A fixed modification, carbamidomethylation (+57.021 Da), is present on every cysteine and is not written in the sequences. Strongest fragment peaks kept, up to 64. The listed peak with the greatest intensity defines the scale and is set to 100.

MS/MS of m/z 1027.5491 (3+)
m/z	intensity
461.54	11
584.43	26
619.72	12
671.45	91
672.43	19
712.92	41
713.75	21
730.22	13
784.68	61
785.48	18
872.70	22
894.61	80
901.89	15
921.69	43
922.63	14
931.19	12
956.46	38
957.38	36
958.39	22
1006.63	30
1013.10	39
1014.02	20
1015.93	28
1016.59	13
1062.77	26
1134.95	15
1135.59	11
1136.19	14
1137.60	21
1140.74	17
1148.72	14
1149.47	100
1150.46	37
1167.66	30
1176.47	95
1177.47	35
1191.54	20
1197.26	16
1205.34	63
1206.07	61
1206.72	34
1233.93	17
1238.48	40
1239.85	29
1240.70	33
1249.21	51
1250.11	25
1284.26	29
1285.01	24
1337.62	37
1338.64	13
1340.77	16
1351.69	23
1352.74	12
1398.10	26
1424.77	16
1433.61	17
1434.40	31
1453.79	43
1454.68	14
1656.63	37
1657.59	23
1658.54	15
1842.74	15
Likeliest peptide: TLADITDARPLGIFGDSVTTDHISPAGAIR (confidence 0.90)
Modifications: none
Formula: C134H218N38O45
Calculated monoisotopic mass: 3079.5938 Da
Explained intensity: 56%
Bonds covered: 15 of 29
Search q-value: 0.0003
Precursor neutral mass: 3079.625 Da
Peak labels:
584.43	y6 or b11^2
619.72	y18^3 or y12^2
671.45	y7
672.43	y7 isotope
712.92	y14^2
730.22	b7
784.68	y23^3 or y8
872.70	b17^2 or y17^2
921.69	y9 or b18^2
956.46	y28^3
1062.77	y21^2
1137.60	y11
1140.74	y22^2
1149.47	b22^2 or b11-H2O
1167.66	b11
1176.47	y23^2
1205.34	b23^2
1233.93	y24^2
1238.48	y12
1249.21	b24^2
1284.26	y25^2
1337.62	y13 or b13
1340.77	y26^2
1398.10	y27^2
1424.77	y14
1433.61	y28^2
1453.79	b29^2
1656.63	b16
1657.59	b16 isotope
1842.74	b18

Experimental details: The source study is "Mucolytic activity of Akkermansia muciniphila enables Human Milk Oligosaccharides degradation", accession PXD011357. Taxonomy: Akkermansia muciniphila ATCC BAA-835. Sample details: strain: Muc T (ATCC BAA-835); material: cells; genotype: wild type; medium: basal medium with 0.5% purified mucin; time: 15 h. Proteins were digested with trypsin. Recorded with CID fragmentation (instrument: LTQ Orbitrap). Expect fragment mass errors of up to 0.5 m/z.